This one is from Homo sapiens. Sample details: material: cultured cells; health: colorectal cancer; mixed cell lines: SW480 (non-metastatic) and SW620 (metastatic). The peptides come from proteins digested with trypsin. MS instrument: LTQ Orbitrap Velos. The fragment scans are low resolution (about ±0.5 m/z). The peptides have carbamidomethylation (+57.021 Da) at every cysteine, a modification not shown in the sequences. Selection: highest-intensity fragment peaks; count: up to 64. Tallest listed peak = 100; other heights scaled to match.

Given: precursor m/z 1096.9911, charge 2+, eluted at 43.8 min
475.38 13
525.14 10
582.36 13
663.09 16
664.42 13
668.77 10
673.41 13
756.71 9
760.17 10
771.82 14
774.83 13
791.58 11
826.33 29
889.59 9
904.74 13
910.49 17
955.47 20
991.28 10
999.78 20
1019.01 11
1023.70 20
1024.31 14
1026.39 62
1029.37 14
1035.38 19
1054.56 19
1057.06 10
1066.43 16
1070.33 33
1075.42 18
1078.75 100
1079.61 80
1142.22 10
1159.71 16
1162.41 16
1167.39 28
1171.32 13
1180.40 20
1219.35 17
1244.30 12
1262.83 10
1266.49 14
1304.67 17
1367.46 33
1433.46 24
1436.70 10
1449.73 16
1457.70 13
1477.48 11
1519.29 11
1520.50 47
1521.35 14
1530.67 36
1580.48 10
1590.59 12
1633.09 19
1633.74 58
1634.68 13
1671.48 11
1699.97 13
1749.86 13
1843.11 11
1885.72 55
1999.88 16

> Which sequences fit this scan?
{"GHLHDLSEYDAEYSTWNR": "confident, 99%"}

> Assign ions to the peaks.
y3 at 475.38, y5 at 663.09, b6 at 673.41, b7 at 760.17, y6 at 826.33, b8 at 889.59, y7 at 955.47, y8 at 1026.39, b10 at 1167.39, y10 at 1304.67, b12 at 1367.46, y11 at 1433.46, y12 at 1520.50, y12 iso1 at 1521.35, b13 at 1530.67, y13 at 1633.74, y13 iso1 at 1634.68, y15 at 1885.72

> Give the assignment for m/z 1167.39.
Identity of m/z 1167.39: b10 - the first 10 residues (GHLHDLSEYD), charge 1+.

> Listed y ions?
y3, y5, y6, y7, y8, y10, y11, y12, y13 and y15.

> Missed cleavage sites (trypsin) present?
Zero missed sites.